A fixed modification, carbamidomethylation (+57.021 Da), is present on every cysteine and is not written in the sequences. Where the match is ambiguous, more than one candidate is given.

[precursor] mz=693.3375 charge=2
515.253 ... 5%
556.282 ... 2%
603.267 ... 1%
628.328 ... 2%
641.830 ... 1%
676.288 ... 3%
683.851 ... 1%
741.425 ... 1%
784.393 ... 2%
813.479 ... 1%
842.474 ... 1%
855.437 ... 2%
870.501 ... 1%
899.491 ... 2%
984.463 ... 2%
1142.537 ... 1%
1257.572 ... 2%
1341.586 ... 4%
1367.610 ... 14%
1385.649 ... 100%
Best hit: KDSAEAIDFYAR, probability 90%
Molecular formula: C61H92N16O21
Theoretical neutral mass: 1384.6623 Da
Share of listed intensity explained: 75%
From protein: alcohol dehydrogenase (PDIGIT_LOCUS2029, A0A9W4U311)
Residues: 304-315
Species: Periconia digitata
Precursor neutral mass: 1384.660 Da
Order taken from the database: S3-A4, I7-D8, F9-R12
Assigned peaks: 556.282 y4, 784.393 y6, 855.437 y7, 984.463 y8, 1142.537 y10, 1257.572 y11, 1385.649 prec

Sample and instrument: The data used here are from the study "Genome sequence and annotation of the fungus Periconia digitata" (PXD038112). Sampled organism(s): Periconia digitata. The peptides result from digestion with trypsin. Recorded on timsTOF Pro.